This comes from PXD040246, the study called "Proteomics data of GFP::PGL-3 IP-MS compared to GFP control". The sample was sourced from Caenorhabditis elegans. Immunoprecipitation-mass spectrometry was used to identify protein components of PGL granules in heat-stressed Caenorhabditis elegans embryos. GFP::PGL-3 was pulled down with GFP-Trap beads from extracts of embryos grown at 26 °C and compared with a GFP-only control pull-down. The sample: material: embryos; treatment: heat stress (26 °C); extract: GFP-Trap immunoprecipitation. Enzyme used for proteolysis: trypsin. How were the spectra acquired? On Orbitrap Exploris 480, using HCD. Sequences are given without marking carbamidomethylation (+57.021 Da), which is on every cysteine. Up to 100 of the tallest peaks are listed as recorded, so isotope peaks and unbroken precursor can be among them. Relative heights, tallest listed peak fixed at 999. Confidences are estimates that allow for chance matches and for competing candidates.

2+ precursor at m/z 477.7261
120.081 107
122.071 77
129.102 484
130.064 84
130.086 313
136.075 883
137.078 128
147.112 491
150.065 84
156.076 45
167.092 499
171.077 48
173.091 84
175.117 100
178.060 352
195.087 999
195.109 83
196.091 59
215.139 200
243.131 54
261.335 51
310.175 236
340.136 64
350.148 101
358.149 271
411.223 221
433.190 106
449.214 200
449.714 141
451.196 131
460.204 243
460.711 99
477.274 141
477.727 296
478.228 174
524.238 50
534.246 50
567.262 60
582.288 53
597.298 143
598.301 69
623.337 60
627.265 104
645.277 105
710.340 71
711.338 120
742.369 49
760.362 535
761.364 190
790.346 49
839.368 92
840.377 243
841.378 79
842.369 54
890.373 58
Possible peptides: {"GHYWTYK": "99%"}
Formula: C47H59N11O11
Precursor mass error: -2.0 ppm
Backbone bonds with an ion: 6 of 6
Measured neutral mass: 953.438 Da
Residues whose order the peaks leave open: none
What each peak is: 147.112 (y1), 310.175 (y2), 411.223 (y3), 597.298 (y4), 760.362 (y5), 449.214 (y6^2), 195.087 (b2), 358.149 (b3), 645.277 (b5), 129.102 (y1-18), 130.086 (y1-17), 340.136 (b3-18), 627.265 (b5-18), 167.092 (a2), 477.727 (prec^2), 350.148 (int(YW)), 451.196 (int(YWT)), 136.075 (imm Y), 137.078 (imm Y M+1), 196.091 (b2 M+1), 449.714 (y6^2 M+1), 478.228 (prec^2 M+1), 598.301 (y4 M+1), 761.364 (y5 M+1)